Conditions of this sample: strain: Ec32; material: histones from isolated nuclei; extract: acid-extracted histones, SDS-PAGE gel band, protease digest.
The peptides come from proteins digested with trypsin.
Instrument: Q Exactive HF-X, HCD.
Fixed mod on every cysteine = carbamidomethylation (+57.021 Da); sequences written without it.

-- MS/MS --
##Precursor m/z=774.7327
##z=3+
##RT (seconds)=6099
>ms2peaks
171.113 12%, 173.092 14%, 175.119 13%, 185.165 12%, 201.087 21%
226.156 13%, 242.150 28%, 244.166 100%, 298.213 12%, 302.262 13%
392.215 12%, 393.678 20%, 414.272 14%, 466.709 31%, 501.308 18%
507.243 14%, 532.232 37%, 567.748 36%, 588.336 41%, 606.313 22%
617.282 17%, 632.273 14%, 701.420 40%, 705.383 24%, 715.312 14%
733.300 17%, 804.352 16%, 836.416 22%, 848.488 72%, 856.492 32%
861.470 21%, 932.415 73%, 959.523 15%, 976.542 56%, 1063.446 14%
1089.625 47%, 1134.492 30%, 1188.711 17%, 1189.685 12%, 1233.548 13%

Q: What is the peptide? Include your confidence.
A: VAM[Oxidation]QDATAQMAVLQFISSGLPK
Estimated probability: 99%

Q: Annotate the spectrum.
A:
- 244.166: y2
- 932.415: b9
- 848.488: y8
- 976.542: y9
- 1089.625: y10
- 588.336: y6
- 701.420: y7
- 1134.492: b11
- 242.150: y5-H2O^2+
- 501.308: y5
- 1188.711: y11
- 804.352: b8
- 959.523: y9-NH3
- 173.092: int(AT)
- 632.273: b6
- 715.312: b7-H2O
- 1063.446: b10
- 414.272: y4
- 1233.548: b12
- 226.156: y2-H2O
- 171.113: b2
Probably mixed in: EALMTTVHAMTATQMVVDGTSK, charge 3, m/z 774.71; its peaks: b2 201.087, y4 392.215, y5 507.243, y6 606.313, y8 836.416